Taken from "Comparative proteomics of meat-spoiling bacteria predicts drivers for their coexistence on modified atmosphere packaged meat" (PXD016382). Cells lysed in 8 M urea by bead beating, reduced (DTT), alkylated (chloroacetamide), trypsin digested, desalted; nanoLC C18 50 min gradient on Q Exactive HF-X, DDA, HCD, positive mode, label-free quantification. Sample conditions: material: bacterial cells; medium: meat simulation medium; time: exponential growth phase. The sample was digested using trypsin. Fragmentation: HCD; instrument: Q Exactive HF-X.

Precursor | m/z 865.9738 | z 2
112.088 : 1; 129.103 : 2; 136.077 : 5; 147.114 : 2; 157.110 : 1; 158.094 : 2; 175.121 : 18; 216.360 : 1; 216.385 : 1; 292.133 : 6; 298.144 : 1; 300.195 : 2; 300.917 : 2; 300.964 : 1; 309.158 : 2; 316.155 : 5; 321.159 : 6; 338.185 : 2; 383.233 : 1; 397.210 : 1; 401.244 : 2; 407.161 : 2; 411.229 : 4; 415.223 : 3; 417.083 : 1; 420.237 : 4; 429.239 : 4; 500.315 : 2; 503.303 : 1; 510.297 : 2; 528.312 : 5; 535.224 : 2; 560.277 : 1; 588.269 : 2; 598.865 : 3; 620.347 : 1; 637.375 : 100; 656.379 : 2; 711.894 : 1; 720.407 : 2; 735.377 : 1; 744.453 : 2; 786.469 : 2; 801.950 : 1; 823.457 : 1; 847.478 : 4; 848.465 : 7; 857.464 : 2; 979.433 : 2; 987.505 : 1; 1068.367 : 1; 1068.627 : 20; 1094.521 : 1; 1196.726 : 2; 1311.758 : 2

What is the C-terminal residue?
R = arginine.

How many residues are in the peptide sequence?
Residue count: 15.

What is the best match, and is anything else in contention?
GAYQDKPQVQITNLR
Estimated probability: 99%
Also possible: none in contention

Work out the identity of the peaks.
- y1, 175.121
- y4, 503.303
- y6, 744.453
- y9, 1068.627
- y10, 1196.726
- y10++, 598.865
- y11, 1311.758
- y11++, 656.379
- y12++, 720.407
- y13++, 801.950
- b3, 292.133
- b5, 535.224
- b9, 987.505
- y1-H2O, 157.110
- y1-NH3, 158.094
- y12-NH3++, 711.894
- precursor-NH3++, 857.464
- YQD internal, 407.161
- immonium R-NH3, 112.088
- immonium Y, 136.077